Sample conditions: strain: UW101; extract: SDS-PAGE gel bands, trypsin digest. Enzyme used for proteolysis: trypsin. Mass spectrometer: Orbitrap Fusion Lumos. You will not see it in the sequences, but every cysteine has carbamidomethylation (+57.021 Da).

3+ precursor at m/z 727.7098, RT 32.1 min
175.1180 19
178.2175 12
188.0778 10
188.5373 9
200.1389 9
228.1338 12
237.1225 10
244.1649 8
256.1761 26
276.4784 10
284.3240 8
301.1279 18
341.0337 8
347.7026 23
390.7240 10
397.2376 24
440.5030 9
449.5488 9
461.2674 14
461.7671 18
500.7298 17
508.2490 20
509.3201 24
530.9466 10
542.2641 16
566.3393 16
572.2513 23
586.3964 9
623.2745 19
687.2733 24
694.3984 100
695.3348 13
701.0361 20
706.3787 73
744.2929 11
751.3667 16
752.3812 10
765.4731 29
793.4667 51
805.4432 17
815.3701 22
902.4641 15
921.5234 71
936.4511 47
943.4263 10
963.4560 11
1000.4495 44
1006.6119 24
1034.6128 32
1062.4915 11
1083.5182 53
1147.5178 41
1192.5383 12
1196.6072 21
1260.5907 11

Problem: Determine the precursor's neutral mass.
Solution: Mass (neutral) 2180.108 Da, computed as (m/z − 1.00728) × 3.

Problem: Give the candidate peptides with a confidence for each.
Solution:
1. RVPGVGQVQIFGQKDYSM[+15.9949]R - confident, 99%

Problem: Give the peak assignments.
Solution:
175.1180  y1
200.1389  int QV-CO
228.1338  int QV
256.1761  b2
347.7026  b7++
397.2376  b8++
461.2674  b9++
500.7298  y8++
508.2490  y4-CH4SO
509.3201  b5
566.3393  b6
572.2513  y4
623.2745  y5-CH4SO
687.2733  y5
694.3984  b7
706.3787  precursor-CH4SO+++
751.3667  y6-CH4SO
765.4731  a8
793.4667  b8
805.4432  b15++
815.3701  y6
921.5234  b9
936.4511  y8-CH4SO
943.4263  y7
1000.4495  y8
1006.6119  a10
1034.6128  b10
1083.5182  y9-CH4SO
1147.5178  y9
1196.6072  y10-CH4SO
1260.5907  y10

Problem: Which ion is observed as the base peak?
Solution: The peak at m/z 694.3984 is assigned to b7, which represents the first 7 residues (RVPGVGQ), charge 1+.

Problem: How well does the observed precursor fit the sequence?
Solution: The calculated m/z is 727.7126, so the error is -3.9 ppm.

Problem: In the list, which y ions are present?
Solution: y1, y4, y5, y6, y7, y8, y9 and y10.